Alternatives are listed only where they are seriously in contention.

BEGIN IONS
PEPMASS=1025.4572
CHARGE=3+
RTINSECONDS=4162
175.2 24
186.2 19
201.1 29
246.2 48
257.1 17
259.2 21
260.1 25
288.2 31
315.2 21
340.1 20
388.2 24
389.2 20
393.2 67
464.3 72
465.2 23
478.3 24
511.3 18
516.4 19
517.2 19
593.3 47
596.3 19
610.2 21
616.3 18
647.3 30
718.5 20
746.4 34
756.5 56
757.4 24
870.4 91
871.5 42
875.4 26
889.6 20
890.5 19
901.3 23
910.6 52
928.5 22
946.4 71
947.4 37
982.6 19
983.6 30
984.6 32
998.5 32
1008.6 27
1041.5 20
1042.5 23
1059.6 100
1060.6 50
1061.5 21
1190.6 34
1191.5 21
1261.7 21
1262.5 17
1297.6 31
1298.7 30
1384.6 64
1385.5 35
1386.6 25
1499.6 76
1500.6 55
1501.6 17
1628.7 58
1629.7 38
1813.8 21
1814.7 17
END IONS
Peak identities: y2 at 246.2, y3 at 393.2, y4 at 464.3, y5 at 593.3, y6 at 756.5, y7 at 870.4, y8 at 983.6, y11 at 1297.6, y12 at 1384.6, y13 at 1499.6, y14 at 1628.7, y16 at 1813.8, y18^2 at 1008.6, b2 at 260.1, b5 at 647.3, b6 at 746.4, b7 at 875.4, b8 at 946.4, b9 at 1059.6, b10 at 1190.6, b11 at 1261.7, b16^2 at 889.6, b8-H2O at 928.5, b9-H2O at 1041.5, b9-NH3 at 1042.5, y4 13C at 465.2, y6 13C at 757.4, y7 13C at 871.5, b8 13C at 947.4, b9 13C at 1060.6, b10 13C at 1191.5, b11 13C at 1262.5, y11 13C at 1298.7, y12 13C at 1385.5, y13 13C at 1500.6, y14 13C at 1629.7, y16 13C at 1814.7
Top hit: MKEEEVEALMAGQEDSN(-17.03)GC(+57.02)INYEAFVK
Estimated confidence: 70%
Next best: something unlisted (30%)

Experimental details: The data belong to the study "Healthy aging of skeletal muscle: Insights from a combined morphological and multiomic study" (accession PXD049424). Organism(s): Homo sapiens. The sample: material: skeletal muscle biopsy; clinical group: healthy (no neuromuscular disorder); extract: whole tissue protein lysate, tryptic digest. The proteins were cleaved with trypsin. Instrument: Orbitrap Fusion Lumos (fragmentation by HCD). The fragment scans are low resolution (about ±0.5 m/z).